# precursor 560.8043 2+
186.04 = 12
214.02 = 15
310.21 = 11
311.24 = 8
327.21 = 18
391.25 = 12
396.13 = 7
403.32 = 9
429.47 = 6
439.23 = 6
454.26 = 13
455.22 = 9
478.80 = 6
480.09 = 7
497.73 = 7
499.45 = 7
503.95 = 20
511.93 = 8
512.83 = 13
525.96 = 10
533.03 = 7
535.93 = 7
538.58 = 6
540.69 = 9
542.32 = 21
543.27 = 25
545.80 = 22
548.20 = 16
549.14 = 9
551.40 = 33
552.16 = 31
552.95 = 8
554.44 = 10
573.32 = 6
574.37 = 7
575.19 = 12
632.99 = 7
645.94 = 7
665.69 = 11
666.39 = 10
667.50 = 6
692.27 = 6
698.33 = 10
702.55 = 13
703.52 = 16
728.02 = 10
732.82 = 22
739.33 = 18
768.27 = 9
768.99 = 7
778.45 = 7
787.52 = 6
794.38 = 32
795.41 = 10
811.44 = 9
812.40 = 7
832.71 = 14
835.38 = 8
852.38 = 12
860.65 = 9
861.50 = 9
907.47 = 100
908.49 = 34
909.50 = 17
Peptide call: NVLQNLEYK
ID confidence: almost certain
Next best: -
PTMs: none | Theoretical neutral mass: 1119.5924 Da | Error: +1.4 ppm | Share of listed intensity explained: 34% | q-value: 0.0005 | Taxon: Ceratopteris richardii | Neutral mass: 1119.594 Da
Annotated peaks: 186.04 is a2, 214.02 is b2, 310.21 is y2 or b3-NH3, 327.21 is b3, 439.23 is y3, 454.26 is y7++, 503.95 is y8++, 666.39 is y5, 794.38 is y6, 795.41 is y6 isotope, 811.44 is b7, 907.47 is y7, 908.49 is y7 isotope

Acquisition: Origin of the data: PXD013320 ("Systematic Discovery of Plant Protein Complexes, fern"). Taxonomy: Ceratopteris richardii. The sample: run type: fraction series; material: frond extract; extract: native extract, size exclusion chromatography. Protein digestion was performed with trypsin. What were the spectra measured on? Orbitrap Fusion. Fragment tolerance: 0.5 m/z.